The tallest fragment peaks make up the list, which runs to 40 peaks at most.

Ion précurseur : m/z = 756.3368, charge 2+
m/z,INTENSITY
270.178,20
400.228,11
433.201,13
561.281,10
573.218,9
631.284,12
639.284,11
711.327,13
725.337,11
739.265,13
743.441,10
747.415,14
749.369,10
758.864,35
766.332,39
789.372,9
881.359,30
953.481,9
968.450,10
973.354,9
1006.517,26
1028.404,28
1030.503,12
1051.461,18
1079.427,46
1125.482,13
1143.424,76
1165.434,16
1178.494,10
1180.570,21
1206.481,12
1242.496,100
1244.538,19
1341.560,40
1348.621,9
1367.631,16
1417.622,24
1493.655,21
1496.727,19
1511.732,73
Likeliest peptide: GLVVDM[Oxidation]DGFEEER, probability 0.99
Mods: oxidation on M6
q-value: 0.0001
Taxon: Homo sapiens
Order taken from the database: G1-L2, G8-E10, E11-R13
Annotation: y3 at 433.201; y6 at 766.332; y7 at 881.359; y8 at 1028.404; y9 at 1143.424; y10 at 1242.496; y11 at 1341.560; b3 at 270.178; y9-CH4SO at 1079.427; y10-CH4SO at 1178.494

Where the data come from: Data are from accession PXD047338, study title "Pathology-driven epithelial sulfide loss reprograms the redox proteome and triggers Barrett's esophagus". Sampled organism(s): Homo sapiens. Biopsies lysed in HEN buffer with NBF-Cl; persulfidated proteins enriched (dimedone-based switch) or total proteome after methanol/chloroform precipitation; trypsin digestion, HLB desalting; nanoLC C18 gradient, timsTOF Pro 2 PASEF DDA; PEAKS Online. Recorded for this sample: material: esophageal biopsy. Digestion: trypsin. Note that the instrument was timsTOF Pro 2.